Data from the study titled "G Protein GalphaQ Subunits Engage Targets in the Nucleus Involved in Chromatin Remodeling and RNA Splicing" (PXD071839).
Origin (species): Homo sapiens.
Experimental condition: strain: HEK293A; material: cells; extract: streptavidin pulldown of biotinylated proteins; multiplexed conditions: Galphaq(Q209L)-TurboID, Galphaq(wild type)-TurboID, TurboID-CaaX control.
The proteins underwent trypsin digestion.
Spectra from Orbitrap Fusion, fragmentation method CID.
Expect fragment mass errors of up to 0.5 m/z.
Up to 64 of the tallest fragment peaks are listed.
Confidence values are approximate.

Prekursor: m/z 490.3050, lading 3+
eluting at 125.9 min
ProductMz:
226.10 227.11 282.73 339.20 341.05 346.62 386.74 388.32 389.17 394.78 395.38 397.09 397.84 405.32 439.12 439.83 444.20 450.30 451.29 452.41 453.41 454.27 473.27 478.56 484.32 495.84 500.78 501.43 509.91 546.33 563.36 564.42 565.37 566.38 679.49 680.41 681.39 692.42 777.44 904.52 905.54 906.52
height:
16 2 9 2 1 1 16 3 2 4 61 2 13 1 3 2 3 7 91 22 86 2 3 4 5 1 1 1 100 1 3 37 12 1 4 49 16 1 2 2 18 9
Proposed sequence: (+304.21)-LFDPQLK(+304.21) [confident, 99%]
PTMs: a TMTpro tag on the N-terminus and a TMTpro tag on K7; Formula: C57[13C]14H115N11[15N]4O17; Monoisotopic mass: 1467.8946 Da; Mass error: -1.0 ppm; Backbone bonds with an ion: 5 of 6; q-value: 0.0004; From protein: Protein transport protein Sec16A (SEC16A, O15027); Residues: 1857-1863; Order not fixed by the main ion series: L1-F2
Fragment matches:
- y(1) +K(+304.21), 451.29
- y(1)^2+, 226.10
- y(2) +L, 564.42
- y(2)^2+, 282.73
- y(4)^2+ +PQ, 395.38
- y(5) +D, 904.52
- b(3) +(+304.21)-LFD, 680.41
- b(4) +P, 777.44
- b(5) +Q, 905.54
- b(5)^2+, 453.41
- b(6)^2+ +L, 509.91
- y(4)-NH3^2+ or y(4)-H2O^2+, 386.74
- p-H2O^3+, 484.32
- y(1) iso1, 452.41
- b(3) iso1, 681.39
- b(5) iso1, 906.52